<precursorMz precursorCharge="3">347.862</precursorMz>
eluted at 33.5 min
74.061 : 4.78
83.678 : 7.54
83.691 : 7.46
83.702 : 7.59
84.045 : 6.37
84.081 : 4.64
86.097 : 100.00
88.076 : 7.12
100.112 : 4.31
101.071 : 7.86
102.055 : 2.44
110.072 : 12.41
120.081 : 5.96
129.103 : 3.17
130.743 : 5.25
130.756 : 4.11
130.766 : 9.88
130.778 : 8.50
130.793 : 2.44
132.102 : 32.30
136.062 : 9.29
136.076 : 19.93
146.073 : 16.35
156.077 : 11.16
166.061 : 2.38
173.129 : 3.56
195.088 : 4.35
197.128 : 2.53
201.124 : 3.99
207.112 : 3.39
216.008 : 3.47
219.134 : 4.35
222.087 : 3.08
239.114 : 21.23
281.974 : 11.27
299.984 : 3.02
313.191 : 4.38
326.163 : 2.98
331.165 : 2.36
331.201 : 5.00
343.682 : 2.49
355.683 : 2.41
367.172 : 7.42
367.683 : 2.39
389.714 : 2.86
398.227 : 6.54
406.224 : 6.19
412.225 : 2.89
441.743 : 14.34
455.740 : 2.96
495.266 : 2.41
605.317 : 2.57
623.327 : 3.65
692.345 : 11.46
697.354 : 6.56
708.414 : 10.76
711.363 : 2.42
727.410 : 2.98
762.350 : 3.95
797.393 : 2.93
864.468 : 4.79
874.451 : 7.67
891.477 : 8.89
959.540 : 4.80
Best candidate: THQKQISSL
Estimated probability: 0.95
Formula: C44H76N14O15
Theoretical neutral mass: 1040.5615 Da
Intensity explained: 43%
Backbone bonds with an ion: 6 of 8
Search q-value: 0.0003
From protein: Kinesin-1 heavy chain (KIF5B, P33176)
Residues: 711-719
Observed mass: 1040.564 Da
Residues the ladder does not order: T1-H2, I6-S7
Ions assigned:
74.061 : 4.78 a1
83.678 : 7.54 n/a
83.691 : 7.46 n/a
83.702 : 7.59 n/a
84.045 : 6.37 imm(Q-NH3)
84.081 : 4.64 imm(K-NH3)
86.097 : 100.00 imm(L/I)
88.076 : 7.12 n/a
100.112 : 4.31 n/a
101.071 : 7.86 imm(Q)
102.055 : 2.44 n/a
110.072 : 12.41 imm(H)
120.081 : 5.96 n/a
129.103 : 3.17 n/a
130.743 : 5.25 n/a
130.756 : 4.11 n/a
130.766 : 9.88 n/a
130.778 : 8.50 n/a
130.793 : 2.44 n/a
132.102 : 32.30 y1
136.062 : 9.29 n/a
136.076 : 19.93 n/a
146.073 : 16.35 n/a
156.077 : 11.16 n/a
166.061 : 2.38 n/a
173.129 : 3.56 n/a
195.088 : 4.35 n/a
197.128 : 2.53 n/a
201.124 : 3.99 y2-H2O
207.112 : 3.39 n/a
216.008 : 3.47 n/a
219.134 : 4.35 y2
222.087 : 3.08 n/a
239.114 : 21.23 b2
281.974 : 11.27 n/a
299.984 : 3.02 n/a
313.191 : 4.38 n/a
326.163 : 2.98 n/a
331.165 : 2.36 n/a
331.201 : 5.00 n/a
343.682 : 2.49 n/a
355.683 : 2.41 n/a
367.172 : 7.42 b3
367.683 : 2.39 n/a
389.714 : 2.86 n/a
398.227 : 6.54 n/a
406.224 : 6.19 n/a
412.225 : 2.89 b7++
441.743 : 14.34 n/a
455.740 : 2.96 b8++
495.266 : 2.41 b4
605.317 : 2.57 b5-H2O
623.327 : 3.65 b5
692.345 : 11.46 n/a
697.354 : 6.56 n/a
708.414 : 10.76 n/a
711.363 : 2.42 n/a
727.410 : 2.98 n/a
762.350 : 3.95 n/a
797.393 : 2.93 n/a
864.468 : 4.79 n/a
874.451 : 7.67 n/a
891.477 : 8.89 n/a
959.540 : 4.80 n/a

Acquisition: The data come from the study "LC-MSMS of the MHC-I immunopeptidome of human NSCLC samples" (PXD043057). The sample was sourced from Homo sapiens. Sample conditions: material: lung tumor tissue; clinical group: non-small cell lung carcinoma; extract: MHC class I immunoprecipitation (W6/32), eluted peptides. There was no protease digestion in this experiment. The experiment used orbitrap as its mass spectrometer.